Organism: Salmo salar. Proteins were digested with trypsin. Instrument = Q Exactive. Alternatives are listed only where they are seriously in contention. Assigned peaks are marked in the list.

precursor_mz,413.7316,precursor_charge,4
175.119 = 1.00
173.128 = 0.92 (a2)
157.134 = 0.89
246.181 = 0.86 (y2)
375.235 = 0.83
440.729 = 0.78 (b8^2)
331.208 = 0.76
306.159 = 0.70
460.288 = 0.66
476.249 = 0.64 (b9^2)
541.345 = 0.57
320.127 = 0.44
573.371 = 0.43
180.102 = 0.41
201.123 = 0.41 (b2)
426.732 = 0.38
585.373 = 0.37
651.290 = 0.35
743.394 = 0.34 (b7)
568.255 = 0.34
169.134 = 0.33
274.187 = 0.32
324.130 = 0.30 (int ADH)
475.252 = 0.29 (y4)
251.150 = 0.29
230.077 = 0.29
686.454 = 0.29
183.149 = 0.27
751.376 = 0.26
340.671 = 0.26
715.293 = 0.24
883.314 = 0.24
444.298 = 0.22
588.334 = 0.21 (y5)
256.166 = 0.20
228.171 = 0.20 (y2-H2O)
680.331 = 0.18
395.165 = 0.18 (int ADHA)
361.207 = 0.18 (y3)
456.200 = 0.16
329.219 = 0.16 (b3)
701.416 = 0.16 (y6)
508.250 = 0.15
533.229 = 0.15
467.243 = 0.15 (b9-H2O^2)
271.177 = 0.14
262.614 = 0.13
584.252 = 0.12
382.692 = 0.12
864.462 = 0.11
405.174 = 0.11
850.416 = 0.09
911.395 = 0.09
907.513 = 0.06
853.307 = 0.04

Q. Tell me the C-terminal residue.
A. That is lysine (K).

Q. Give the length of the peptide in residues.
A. Residues: 15.

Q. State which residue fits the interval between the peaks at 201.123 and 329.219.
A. The gap is 128.096, which matches lysine (K), residue mass 128.095.

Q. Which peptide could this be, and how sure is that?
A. TVKDIADHAILNDVK
Confidence: 0.99

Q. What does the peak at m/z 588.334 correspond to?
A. m/z 588.334 corresponds to y5, i.e. the last 5 residues (LNDVK), charge 1+.

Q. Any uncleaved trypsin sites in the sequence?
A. Missed after K3; count 1.